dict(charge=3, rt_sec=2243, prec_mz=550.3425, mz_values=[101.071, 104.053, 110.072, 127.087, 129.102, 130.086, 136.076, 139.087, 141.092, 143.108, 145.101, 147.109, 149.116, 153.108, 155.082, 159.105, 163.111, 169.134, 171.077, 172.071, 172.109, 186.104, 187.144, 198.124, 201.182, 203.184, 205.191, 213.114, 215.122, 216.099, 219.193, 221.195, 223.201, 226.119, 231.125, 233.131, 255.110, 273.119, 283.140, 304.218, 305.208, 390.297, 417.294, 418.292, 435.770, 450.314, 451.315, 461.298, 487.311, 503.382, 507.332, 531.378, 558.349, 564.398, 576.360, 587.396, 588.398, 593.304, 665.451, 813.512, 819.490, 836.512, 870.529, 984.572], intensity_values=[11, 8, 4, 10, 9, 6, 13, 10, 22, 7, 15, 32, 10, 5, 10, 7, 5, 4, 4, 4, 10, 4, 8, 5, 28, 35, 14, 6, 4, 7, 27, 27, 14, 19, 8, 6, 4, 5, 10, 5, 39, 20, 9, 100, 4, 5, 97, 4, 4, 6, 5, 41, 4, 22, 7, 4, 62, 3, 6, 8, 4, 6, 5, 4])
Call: (itraq8)-ILGPQGNTIK(itraq8) (very strong)
Modified residues: an iTRAQ 8-plex tag on the N-terminus and an iTRAQ 8-plex tag on K10
Molecular formula: C60[13C]14H129N19[15N]2O20
Mass error: -4.6 ppm
Share of listed intensity explained: 55%
Bonds covered: 8 of 9
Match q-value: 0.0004
Peak labels:
y1 451.315
y2 564.398
y3 665.451
y5 836.512
b1 418.292
b2 531.378
b3 588.398
b5 813.512
b6 870.529
b7 984.572
y5-NH3 819.490
a1 390.297
a2 503.382
internal GP-CO 127.087
internal GP 155.082
internal GN 172.071
internal PQ-CO 198.124
internal PQ 226.119
internal GNT-H2O 255.110
internal GNT 273.119
internal GPQ 283.140
Imm-Q 101.071
tag ion 305.208

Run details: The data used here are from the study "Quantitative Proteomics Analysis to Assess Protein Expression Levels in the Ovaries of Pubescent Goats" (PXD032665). organism=Capra hircus. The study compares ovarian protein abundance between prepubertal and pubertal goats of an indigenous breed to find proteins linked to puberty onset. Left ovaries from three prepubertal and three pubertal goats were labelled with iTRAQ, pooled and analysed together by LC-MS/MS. Conditions of this sample: strain: Anhui white goat; material: ovary; itraq mix: prepubertal and pubertal ovaries. Protease used: trypsin. The peptides were measured on Q Exactive HF.